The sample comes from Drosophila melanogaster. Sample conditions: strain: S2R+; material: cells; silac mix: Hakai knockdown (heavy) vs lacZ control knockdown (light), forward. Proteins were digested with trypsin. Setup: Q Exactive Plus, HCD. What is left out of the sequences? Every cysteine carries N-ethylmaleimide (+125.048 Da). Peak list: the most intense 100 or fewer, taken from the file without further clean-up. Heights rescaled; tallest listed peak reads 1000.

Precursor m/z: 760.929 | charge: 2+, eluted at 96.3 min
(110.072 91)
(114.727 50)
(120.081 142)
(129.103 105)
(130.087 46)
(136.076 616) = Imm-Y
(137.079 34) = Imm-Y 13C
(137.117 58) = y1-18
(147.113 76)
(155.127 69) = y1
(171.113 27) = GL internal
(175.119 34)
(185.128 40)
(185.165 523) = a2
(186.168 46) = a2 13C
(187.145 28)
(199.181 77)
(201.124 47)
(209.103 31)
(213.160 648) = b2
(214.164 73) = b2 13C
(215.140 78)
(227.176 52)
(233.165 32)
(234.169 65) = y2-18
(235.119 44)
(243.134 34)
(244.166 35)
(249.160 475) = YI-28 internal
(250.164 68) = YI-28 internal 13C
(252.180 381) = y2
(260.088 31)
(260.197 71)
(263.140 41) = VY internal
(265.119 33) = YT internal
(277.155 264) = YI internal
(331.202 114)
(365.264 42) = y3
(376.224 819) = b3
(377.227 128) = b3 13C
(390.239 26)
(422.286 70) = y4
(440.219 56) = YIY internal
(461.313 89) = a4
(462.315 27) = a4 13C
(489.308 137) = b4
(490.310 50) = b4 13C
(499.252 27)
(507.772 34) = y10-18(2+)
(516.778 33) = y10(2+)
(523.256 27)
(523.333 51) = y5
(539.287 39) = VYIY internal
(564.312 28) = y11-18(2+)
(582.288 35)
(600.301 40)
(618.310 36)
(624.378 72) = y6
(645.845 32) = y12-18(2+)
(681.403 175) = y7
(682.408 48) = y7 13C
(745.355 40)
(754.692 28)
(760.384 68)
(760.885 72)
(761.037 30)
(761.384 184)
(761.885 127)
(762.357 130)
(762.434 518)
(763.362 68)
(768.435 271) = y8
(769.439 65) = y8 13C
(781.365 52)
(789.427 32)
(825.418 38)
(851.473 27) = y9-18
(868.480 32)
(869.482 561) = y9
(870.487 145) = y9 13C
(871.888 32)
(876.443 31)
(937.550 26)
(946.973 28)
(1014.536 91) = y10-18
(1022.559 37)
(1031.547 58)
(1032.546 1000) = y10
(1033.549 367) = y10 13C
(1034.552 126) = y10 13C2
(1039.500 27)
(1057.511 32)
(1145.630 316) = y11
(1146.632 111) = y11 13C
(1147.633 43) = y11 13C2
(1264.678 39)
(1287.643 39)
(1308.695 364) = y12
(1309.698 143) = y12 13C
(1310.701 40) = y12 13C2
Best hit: LVYIYTSGTTGLPK(+8.01)
Estimated confidence: 99%
Other contenders: nothing close
Elemental formula: C65[13C]6H113N13[15N]2O21
Monoisotopic mass: 1519.8377 Da
Backbone bonds with an ion: 12 of 13
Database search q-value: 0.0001
Precursor neutral mass: 1519.843 Da